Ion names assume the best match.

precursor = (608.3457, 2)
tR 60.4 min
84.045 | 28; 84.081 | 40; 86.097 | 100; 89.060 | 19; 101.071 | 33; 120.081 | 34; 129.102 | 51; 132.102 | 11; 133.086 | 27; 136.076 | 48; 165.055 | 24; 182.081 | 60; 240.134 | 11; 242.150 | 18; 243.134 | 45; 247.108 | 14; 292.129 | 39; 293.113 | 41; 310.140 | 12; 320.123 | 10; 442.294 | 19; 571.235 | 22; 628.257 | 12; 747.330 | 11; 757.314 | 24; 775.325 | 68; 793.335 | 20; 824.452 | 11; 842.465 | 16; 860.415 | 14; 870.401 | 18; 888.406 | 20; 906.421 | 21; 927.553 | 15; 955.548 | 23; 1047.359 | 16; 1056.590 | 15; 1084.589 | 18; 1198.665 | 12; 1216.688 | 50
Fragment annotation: 84.045 -> imm(E-18) | 84.081 -> imm(K-17) | 86.097 -> imm(L/I) | 132.102 -> y1 | 240.134 -> b2-18 | 243.134 -> y2-18 | 824.452 -> b7-18 | 842.465 -> b7 | 927.553 -> a8 | 955.548 -> b8 | 1056.590 -> a9 | 1084.589 -> b9
Proposed sequence: KELEDKVIEL
Probability correct: 90%
Other candidates: -
Modified residues: none
Theoretical neutral mass: 1214.6758 Da
Explained intensity: 31%
Bond coverage: 3 of 9
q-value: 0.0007
Protein's organism: Homo sapiens
Residues the ladder does not order: K1-V7

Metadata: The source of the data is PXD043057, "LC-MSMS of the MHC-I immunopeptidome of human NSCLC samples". Source species: Homo sapiens. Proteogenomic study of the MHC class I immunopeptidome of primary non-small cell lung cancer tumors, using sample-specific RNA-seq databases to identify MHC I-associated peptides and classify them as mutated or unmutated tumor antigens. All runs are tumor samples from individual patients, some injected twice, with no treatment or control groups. The sample: material: lung tumor tissue; clinical group: non-small cell lung carcinoma; extract: MHC class I immunoprecipitation (W6/32), eluted peptides. No digest: the peptides were measured without adding a protease. The spectra were recorded on orbitrap.